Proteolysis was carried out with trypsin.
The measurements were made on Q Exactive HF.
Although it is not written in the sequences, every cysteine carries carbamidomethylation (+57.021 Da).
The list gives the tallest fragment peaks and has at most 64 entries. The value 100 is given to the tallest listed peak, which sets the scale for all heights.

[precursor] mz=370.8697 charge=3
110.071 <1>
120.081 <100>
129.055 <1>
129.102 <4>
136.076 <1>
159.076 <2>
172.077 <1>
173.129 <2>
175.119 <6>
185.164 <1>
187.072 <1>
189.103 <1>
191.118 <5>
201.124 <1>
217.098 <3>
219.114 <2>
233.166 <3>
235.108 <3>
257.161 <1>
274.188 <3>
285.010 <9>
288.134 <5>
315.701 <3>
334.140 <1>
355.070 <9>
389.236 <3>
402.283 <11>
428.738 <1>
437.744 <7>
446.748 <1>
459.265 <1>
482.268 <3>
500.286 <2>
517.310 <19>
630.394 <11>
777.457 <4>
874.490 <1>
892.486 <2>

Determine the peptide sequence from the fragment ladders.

The precursor m/z of 370.8697 at charge 3+ translates to a neutral mass of 1109.587 Da.

y series read C-terminus first; origin at water plus a proton (19.018):
y1 175.119: +156.101 = R
y2 274.188: +99.069 = V
y3 402.283: +128.095 = K
y4 517.310: +115.027 = D
y5 630.394: +113.084 = L/I
y6 777.457: +147.063 = F
y7 892.486: +115.029 = a gap consistent with D
Mass difference, last y ion to MH+: 218.11 = possibly A + F (order not shown)

b ions read from the N-terminal end; the starting point is a proton (1.007):
b2 219.114: +218.107 = possibly A + F (order not shown)
b3 334.140: +115.026 = a gap consistent with D

Together the steps give <218.107><115.026>FLDKVR, with each open stretch written as its mass. Any L could be I.

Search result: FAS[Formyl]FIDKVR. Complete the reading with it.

Gap 218.107 -> FA (218.106)
Gap 115.026 -> S[Formyl] (115.027)
Peptide mass: 1109.587 Da (calculated).

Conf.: good
Fragment assignments:
120.08 imm. F
159.08 int(AS[Formyl]-CO)
175.12 y1
187.07 int(AS[Formyl])
191.12 a2
219.11 b2
257.16 y2-NH3
274.19 y2
315.70 y5^2
334.14 b3
389.24 y6^2
402.28 y3
437.74 y7-H2O^2
446.75 y7^2
482.27 y8^2
500.29 y4-NH3
517.31 y4
630.39 y5
777.46 y6
892.49 y7